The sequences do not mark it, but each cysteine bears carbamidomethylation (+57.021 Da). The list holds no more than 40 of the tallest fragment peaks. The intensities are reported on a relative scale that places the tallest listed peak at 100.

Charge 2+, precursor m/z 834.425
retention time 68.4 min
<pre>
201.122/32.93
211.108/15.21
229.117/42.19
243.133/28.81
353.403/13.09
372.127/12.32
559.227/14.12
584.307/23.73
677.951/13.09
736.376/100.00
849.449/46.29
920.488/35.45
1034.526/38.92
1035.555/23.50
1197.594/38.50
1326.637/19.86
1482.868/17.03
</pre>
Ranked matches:
1) EVLEYNAIGGK(ac)YNR - 99%
Elemental formula: C74H114N20O24; Monoisotopic mass: 1666.8315 Da; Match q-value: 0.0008; Organism: Homo sapiens; Order not shown by the fragments: E1-V2, G9-R14
Assignments:
201.12 → a(2)
211.11 → b(2)-H2O
229.12 → b(2)
243.13 → internal LE
736.38 → y(6)
849.45 → y(7)
920.49 → y(8)
1034.53 → y(9)
1197.59 → y(10)
1326.64 → y(11)

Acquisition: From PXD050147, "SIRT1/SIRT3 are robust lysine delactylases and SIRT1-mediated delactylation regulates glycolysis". Sample organism: Homo sapiens. Sample conditions: strain: HepG2; material: cells; health: hepatoblastoma; genotype: wild type; extract: lysine acetylation peptide enrichment (pan anti-Kac). Protease used: trypsin. Mass spectrometer Q Exactive HF, fragmentation HCD.